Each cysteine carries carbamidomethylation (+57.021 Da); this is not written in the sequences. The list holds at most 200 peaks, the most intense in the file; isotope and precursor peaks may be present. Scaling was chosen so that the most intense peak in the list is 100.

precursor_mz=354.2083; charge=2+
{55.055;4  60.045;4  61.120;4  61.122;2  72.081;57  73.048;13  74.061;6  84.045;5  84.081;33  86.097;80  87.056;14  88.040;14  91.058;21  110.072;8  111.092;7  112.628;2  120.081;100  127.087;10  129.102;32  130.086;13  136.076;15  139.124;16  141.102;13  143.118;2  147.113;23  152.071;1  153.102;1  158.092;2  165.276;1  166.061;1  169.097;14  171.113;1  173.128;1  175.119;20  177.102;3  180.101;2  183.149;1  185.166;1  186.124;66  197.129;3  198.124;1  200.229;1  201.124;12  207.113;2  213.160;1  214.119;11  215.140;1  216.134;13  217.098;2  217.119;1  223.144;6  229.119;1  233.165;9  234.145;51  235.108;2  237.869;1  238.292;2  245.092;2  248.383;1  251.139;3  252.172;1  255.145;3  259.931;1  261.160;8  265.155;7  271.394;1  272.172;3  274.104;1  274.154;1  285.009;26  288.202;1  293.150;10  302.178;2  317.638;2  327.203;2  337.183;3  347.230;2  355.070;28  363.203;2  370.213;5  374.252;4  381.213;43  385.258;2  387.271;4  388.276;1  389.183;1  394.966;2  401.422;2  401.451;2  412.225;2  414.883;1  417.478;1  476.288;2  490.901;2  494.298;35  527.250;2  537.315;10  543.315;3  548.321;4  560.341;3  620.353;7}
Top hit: AAALFSK
Estimated probability: 0.85
Modified residues: none; Chemical formula: C33H54N8O9; Calculated monoisotopic mass: 706.4014 Da; Mass error: +0.9 ppm; Share of listed intensity explained: 54%; Backbone bonds with an ion: 4 of 6; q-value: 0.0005; Organism: Schistosoma mansoni
Ions assigned: 147.113: y1+, 234.145: y2+, 381.213: y3+, 494.298: y4+, 214.119: b3+, 327.203: b4+, 129.102: y1-H2O+, 130.086: y1-NH3+, 216.134: y2-H2O+, 217.119: y2-NH3+, 363.203: y3-H2O+, 476.288: y4-H2O+, 186.124: a3+, 207.113: int(FS-CO), 217.098: int(FS-H2O), 233.165: int(LF-CO), 235.108: int(FS), 261.160: int(LF), 60.045: Imm-S, 84.081: Imm-K-NH3, 86.097: Imm-L/I, 120.081: Imm-F

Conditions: Sample from Schistosoma mansoni. Sample details: material: esophageal fragment; time: adult, 45 days after mouse infection. The proteins underwent trypsin digestion.